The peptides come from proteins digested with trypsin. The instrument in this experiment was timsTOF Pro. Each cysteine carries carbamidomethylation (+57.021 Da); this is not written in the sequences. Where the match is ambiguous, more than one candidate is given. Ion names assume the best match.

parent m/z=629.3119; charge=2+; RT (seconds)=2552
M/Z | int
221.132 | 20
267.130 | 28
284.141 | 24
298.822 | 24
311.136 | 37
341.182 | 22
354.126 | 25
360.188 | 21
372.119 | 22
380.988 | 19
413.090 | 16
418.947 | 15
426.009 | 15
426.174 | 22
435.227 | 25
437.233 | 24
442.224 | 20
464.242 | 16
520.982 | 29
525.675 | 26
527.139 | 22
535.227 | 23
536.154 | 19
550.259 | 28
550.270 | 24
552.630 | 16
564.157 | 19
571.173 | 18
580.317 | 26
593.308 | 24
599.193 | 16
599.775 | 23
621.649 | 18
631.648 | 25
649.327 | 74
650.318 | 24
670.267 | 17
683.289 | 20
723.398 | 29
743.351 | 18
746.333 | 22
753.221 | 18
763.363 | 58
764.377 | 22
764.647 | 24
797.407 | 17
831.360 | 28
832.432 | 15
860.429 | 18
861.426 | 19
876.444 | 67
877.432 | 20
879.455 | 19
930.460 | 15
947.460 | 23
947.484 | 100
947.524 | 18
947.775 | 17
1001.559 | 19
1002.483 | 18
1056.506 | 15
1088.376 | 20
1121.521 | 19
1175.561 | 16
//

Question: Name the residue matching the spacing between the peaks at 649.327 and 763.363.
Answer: The observed gap, 114.036, agrees with the residue mass of asparagine (N), 114.043.

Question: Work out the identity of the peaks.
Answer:
947.484  y8+
649.327  y5+
876.444  y7+
763.363  y6+
311.136  b2+
550.259  y4+
435.227  y3+
746.333  y6-NH3+
442.224  int(LNVD)
930.460  y8-NH3+

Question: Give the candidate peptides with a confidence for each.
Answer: FYALNVDYPR [very high, 99%]

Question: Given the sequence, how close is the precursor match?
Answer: The error is -7.7 ppm relative to the theoretical m/z of 629.3168.

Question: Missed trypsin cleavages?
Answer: There are none.